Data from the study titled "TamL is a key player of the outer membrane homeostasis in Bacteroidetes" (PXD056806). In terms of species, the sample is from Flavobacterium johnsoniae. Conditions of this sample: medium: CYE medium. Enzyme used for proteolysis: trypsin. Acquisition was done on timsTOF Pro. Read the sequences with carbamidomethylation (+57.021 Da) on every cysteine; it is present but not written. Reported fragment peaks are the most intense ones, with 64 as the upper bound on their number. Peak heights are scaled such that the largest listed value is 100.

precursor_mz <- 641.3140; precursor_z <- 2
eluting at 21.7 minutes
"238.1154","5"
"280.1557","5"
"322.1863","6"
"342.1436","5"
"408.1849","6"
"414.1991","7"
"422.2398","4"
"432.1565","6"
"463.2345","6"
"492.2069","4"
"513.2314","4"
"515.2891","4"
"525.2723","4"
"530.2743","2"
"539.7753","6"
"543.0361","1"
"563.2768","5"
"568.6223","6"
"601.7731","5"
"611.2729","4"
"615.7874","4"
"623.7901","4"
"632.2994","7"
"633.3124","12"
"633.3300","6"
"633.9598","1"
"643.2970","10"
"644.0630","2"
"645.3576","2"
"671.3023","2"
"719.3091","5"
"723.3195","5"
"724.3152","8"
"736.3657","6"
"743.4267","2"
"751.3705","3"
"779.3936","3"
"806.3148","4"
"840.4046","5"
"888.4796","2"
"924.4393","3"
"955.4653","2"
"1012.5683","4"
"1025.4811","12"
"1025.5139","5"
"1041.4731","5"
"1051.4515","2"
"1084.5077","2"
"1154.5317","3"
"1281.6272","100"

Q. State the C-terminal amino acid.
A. Arginine, symbol R.

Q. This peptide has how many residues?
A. 11 residues long.

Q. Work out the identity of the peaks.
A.
| m/z | ion |
|---|---|
| 322.1863 | y2 |
| 736.3657 | y6 |
| 924.4393 | y8 |
| 1025.4811 | y9 |
| 513.2314 | y9++ |
| 633.3124 | b6 |
| 632.2994 | precursor-H2O++ |
| 1281.6272 | precursor |

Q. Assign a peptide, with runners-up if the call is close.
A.
  KQTGMSPTEFR (0.99)

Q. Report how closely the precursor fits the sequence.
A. We calculate m/z 641.3164, so the error is -3.8 ppm.

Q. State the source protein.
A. AraC family transcriptional regulator (BKM63_09660, A0A1J7BTI8), residues 273 to 283.

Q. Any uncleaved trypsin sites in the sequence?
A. Uncut after K1; total 1.

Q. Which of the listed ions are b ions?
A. b6.